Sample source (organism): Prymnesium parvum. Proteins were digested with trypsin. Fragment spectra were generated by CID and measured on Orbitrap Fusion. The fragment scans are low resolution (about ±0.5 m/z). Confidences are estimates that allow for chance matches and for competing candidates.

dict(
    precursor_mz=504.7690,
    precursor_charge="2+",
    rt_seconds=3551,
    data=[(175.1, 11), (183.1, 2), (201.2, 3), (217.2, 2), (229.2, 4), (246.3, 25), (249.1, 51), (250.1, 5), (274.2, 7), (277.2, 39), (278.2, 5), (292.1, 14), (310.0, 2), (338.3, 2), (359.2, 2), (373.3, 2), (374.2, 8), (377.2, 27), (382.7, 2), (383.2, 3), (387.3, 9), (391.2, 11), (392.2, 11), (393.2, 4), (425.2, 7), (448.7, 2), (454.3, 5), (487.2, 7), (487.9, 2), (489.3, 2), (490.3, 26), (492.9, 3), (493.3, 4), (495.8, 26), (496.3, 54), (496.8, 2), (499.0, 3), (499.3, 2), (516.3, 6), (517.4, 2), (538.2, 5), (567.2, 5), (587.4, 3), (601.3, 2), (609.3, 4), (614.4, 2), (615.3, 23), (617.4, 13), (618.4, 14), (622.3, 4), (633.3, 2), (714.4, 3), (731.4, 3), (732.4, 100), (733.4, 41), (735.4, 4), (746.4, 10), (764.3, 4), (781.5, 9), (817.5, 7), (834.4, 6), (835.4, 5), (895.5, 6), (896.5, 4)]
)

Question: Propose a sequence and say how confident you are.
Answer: LYDTELVR
How sure: very high, 99%

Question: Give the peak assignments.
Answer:
y1+: 175.1
a2+: 249.1
y2+: 274.2
b2+: 277.2
b3-H2O+: 374.2
y3+: 387.3
b3+: 392.2
b3+ isotope: 393.2
b4+: 493.3
parent-H2O++: 495.8
y4-NH3+: 499.3
y4+: 516.3
y4+ isotope: 517.4
y5+: 617.4
b5+: 622.3
y6-H2O+: 714.4
y6+: 732.4
y6+ isotope: 733.4
b6+: 735.4
b7+: 834.4
y7+: 895.5
y7+ isotope: 896.5

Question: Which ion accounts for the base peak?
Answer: m/z 732.4: y6+, the last 6 residues (DTELVR), charge 1+.

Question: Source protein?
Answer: CCHC-type domain-containing protein (AB1Y20_019747, A0AB34JVH9), residues 136 to 143.

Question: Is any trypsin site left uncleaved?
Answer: No, none.

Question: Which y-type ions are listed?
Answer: y1, y2, y3, y4, y5, y6 and y7.